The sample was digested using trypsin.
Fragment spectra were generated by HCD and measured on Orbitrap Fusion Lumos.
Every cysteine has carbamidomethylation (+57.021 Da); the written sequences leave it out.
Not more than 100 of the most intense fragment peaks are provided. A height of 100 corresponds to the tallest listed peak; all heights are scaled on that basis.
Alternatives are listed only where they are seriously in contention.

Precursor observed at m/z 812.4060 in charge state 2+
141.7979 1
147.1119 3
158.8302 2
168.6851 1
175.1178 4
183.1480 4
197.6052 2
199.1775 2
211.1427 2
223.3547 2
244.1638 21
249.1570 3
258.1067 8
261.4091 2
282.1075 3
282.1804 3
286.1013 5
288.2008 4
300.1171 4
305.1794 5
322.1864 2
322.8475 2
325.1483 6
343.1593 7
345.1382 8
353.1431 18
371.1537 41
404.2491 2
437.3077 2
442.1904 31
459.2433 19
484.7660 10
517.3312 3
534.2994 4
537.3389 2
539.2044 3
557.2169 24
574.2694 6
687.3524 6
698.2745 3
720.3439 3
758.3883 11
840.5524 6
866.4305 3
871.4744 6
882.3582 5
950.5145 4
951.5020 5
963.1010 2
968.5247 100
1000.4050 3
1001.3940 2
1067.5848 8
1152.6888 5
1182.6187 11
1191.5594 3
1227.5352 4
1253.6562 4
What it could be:
  (pyro)-ETSAADVPLAIDHFR, probability 0.75
Annotation:
- 175.1178: y1
- 183.1480: internal PL-CO
- 211.1427: internal PL
- 258.1067: internal AAD
- 282.1075: b3-H2O
- 282.1804: internal PLA
- 300.1171: b3
- 322.1864: y2
- 343.1593: a4
- 345.1382: internal SAAD
- 353.1431: b4-H2O
- 371.1537: b4
- 442.1904: b5
- 459.2433: y3
- 484.7660: y8^2
- 534.2994: y9^2
- 539.2044: b6-H2O
- 557.2169: b6
- 574.2694: y4
- 687.3524: y5
- 758.3883: y6
- 871.4744: y7
- 950.5145: y8-H2O
- 951.5020: y8-NH3
- 968.5247: y8
- 1067.5848: y9
- 1182.6187: y10
- 1253.6562: y11